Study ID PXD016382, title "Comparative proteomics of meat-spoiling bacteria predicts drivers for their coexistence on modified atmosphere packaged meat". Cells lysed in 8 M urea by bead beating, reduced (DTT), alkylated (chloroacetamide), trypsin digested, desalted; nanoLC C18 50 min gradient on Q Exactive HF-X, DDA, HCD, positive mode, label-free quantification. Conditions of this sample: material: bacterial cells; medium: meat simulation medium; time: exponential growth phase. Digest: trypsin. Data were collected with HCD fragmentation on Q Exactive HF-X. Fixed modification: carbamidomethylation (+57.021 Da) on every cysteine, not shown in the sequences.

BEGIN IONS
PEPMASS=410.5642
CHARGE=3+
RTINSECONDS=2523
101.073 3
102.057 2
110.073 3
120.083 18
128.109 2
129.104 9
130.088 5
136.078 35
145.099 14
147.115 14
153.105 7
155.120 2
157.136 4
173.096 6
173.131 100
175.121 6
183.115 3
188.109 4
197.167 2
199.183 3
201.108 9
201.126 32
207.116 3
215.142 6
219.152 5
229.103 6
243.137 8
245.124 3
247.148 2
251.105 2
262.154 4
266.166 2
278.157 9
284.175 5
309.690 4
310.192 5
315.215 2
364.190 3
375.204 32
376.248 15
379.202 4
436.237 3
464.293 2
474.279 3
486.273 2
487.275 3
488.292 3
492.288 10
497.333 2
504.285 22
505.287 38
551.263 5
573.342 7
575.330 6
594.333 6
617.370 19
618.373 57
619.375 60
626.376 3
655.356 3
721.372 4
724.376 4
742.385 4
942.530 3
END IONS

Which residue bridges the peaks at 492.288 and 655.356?
The match is tyrosine (Y): gap 163.068, residue mass 163.063.

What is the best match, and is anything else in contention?
KSYLYSIPMK (firm, 99%)

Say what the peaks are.
y1+ 147.12, y2+ 278.16, y3++ 188.11, y4+ 488.29, y5+ 575.33, b3+ 379.20, b4+ 492.29, b5+ 655.36, b6+ 742.39, y1-H2O+ 129.10, y1-NH3+ 130.09, y6-NH3+ 721.37, b4-H2O+ 474.28, b6-H2O+ 724.38, a4+ 464.29, internal-SYL 364.19, immonium Y 136.08

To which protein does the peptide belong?
Acetate kinase (ackA, A0A2R8A1N6, Carnobacterium divergens), residues 157 to 166.